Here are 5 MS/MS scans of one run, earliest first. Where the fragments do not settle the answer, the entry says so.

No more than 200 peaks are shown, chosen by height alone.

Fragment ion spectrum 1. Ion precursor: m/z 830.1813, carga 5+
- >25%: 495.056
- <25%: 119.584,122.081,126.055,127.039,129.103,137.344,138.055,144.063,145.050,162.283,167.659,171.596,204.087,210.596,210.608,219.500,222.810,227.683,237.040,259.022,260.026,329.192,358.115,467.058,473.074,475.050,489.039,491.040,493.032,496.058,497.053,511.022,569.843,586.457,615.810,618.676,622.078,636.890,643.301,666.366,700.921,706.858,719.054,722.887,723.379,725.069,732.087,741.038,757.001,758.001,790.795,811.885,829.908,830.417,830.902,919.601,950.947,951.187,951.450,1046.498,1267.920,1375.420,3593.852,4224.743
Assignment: unidentified
Observed mass: 4145.870 Da

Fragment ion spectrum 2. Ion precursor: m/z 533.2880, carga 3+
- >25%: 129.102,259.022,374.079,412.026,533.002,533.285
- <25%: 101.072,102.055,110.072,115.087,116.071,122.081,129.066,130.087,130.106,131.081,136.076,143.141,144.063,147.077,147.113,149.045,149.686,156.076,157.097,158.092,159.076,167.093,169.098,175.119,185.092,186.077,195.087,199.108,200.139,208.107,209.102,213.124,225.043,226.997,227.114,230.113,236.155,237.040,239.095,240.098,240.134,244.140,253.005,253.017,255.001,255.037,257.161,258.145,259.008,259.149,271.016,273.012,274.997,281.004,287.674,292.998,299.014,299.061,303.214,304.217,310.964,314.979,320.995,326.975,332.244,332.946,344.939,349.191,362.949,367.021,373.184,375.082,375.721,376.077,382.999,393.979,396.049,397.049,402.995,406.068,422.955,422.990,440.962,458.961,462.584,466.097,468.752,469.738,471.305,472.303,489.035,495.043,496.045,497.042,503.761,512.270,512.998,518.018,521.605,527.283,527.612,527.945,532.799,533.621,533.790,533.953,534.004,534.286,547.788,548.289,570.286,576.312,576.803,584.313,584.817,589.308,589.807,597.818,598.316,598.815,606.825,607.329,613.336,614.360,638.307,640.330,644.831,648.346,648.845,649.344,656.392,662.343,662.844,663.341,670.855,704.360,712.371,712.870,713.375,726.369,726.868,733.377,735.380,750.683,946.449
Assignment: SREPARPAASATQQK
Est. probability: 90%
Observed mass: 1596.842 Da
Ions assigned:
imm. Q: 101.072
imm. E: 102.055
y1-H2O: 129.102
y1-NH3: 130.087
y1-H2O isotope: 130.106
y1: 147.113
b2-NH3: 227.114
b2: 244.140
y2-H2O: 257.161
y2-NH3: 258.145
y2-NH3 isotope: 259.149
b6 2+: 349.191
b3: 373.184
b9 2+: 468.752
b10-NH3 2+: 503.761
b10 2+: 512.270
prec-H2O 3+: 527.283
prec-NH3 3+: 527.612
prec-NH3 3+ isotope: 527.945
prec 3+: 533.285
prec 3+ isotope: 533.621
prec 3+ 2nd isotope: 533.953
prec 3+ 3rd isotope: 534.286
b11 2+: 547.788
b11 2+ isotope: 548.289
b12-H2O 2+: 589.308
b12-H2O 2+ isotope: 589.807
b12 2+: 598.316
b12 2+ isotope: 598.815
y12 2+: 613.336
y6: 662.343
y6 isotope: 663.341
b14 2+: 726.369
b14 2+ isotope: 726.868
y7: 733.377

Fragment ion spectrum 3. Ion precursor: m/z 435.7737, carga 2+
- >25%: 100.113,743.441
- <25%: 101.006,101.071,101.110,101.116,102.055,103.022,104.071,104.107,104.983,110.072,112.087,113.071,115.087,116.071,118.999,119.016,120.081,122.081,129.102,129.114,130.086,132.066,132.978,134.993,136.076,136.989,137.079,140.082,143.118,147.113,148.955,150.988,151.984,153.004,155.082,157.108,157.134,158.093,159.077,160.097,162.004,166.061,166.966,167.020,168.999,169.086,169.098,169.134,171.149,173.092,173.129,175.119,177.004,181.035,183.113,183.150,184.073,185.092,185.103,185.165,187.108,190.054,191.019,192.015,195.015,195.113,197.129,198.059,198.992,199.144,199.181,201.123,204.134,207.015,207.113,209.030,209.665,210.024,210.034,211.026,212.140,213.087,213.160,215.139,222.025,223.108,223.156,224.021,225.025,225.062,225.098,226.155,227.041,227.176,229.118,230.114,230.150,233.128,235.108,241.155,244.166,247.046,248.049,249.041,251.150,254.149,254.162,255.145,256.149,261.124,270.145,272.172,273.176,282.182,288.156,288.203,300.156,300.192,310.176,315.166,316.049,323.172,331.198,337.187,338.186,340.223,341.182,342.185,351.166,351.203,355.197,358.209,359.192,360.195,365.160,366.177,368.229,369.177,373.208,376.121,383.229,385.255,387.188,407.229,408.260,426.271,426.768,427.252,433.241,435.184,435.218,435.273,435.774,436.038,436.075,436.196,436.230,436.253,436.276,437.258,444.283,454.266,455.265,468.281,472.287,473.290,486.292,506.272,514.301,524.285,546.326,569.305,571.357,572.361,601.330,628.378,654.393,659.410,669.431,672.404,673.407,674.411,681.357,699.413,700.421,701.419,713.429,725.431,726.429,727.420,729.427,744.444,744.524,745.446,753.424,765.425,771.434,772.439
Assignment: not identified
Observed mass: 869.533 Da

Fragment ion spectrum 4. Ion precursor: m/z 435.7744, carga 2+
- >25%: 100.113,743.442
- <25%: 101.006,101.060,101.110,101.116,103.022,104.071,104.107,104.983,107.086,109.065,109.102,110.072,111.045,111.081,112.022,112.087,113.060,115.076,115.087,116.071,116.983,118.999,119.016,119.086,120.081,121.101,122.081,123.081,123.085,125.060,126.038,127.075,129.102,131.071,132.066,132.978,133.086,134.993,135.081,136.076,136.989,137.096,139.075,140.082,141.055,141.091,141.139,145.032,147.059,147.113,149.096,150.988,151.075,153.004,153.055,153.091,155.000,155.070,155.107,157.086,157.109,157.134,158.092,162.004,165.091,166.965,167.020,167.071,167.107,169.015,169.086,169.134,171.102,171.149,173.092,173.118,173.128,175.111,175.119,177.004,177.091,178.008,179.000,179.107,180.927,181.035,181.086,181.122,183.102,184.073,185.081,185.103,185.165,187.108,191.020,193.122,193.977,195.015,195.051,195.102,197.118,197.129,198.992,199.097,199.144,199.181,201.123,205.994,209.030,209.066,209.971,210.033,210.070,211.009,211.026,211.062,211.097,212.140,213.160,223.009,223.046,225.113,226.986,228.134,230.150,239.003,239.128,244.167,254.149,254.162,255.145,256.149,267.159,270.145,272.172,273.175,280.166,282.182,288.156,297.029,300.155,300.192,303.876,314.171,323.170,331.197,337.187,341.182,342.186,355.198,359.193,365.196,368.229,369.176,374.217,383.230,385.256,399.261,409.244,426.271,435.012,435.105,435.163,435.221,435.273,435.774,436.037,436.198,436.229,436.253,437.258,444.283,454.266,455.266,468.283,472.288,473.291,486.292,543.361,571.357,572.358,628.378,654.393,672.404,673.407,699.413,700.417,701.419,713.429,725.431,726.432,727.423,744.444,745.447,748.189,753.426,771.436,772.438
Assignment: ALTLSLPR
Est. probability: 65%
Observed mass: 869.534 Da
Ions assigned:
imm. R-NH3: 112.087
y1-H2O: 157.109
a2: 157.134
y1-NH3: 158.092
y1: 175.119
y4-NH3 2+: 228.134
y2-H2O: 254.162
y2-NH3: 255.145
y2-NH3 isotope: 256.149
y2: 272.172
y2 isotope: 273.175
y3-NH3: 368.229
y3: 385.256
b4: 399.261
prec 2+: 435.774
b5-H2O: 468.283
y4: 472.288
y4 isotope: 473.291
b5: 486.292

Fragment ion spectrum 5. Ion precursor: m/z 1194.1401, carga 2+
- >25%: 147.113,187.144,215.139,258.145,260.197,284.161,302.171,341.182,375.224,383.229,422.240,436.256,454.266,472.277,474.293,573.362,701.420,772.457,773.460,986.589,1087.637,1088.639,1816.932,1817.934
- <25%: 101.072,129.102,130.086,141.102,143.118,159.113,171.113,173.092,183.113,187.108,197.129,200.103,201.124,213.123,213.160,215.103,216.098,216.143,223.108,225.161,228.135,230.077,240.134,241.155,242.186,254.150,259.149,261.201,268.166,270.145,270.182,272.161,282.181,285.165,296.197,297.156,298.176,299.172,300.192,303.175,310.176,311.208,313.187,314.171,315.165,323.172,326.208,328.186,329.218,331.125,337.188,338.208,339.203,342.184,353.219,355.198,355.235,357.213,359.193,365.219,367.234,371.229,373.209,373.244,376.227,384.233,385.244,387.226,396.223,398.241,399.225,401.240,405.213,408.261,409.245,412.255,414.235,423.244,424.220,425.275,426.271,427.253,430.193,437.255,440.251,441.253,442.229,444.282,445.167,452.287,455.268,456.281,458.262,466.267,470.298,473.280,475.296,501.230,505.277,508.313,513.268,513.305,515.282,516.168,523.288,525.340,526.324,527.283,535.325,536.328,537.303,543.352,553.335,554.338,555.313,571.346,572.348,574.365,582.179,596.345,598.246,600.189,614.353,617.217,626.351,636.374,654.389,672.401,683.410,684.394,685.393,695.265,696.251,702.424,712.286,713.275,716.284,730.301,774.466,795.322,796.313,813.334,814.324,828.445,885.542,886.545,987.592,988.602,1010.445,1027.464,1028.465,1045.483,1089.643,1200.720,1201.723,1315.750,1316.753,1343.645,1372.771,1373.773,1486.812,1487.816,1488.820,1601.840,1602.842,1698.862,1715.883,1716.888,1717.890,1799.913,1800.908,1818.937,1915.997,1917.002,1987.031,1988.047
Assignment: no peptide assigned
Observed mass: 2386.266 Da

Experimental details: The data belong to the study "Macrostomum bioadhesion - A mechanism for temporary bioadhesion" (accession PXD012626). Sample source (organism): Macrostomum lignano. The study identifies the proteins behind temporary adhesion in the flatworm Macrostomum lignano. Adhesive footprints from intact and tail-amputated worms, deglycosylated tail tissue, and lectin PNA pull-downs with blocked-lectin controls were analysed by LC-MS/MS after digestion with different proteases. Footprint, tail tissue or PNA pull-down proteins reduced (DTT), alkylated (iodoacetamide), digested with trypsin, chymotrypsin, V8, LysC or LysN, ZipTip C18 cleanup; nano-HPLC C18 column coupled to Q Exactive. Sample details: strain: DV1. The protease used was trypsin. Instrument used: Q Exactive. Fragmentation used: HCD.